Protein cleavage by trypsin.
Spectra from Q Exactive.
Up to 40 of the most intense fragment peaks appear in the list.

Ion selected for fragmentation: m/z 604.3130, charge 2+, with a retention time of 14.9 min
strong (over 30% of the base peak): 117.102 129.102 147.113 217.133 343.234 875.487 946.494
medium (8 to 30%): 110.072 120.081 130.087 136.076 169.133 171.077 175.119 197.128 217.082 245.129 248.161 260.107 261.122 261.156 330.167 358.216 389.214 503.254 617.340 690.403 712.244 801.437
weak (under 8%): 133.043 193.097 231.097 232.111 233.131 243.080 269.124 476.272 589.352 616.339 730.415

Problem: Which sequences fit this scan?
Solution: GSSTGQTLDITK
Estimated probability: 99%

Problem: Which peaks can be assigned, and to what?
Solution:
- 129.102: y1-H2O
- 130.087: y1-NH3
- 147.113: y1
- 248.161: y2
- 330.167: int. TLD
- 343.234: y3-H2O
- 476.272: y4
- 589.352: y5
- 690.403: y6
- 801.437: y7-NH3
- 875.487: y8

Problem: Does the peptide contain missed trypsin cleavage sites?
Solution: It has none.

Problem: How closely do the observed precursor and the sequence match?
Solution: The m/z calculates to 604.3119, so the error is +1.9 ppm.

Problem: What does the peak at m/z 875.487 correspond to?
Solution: Ion y8 is the peak at m/z 875.487: the last 8 residues (GQTLDITK), charge 1+.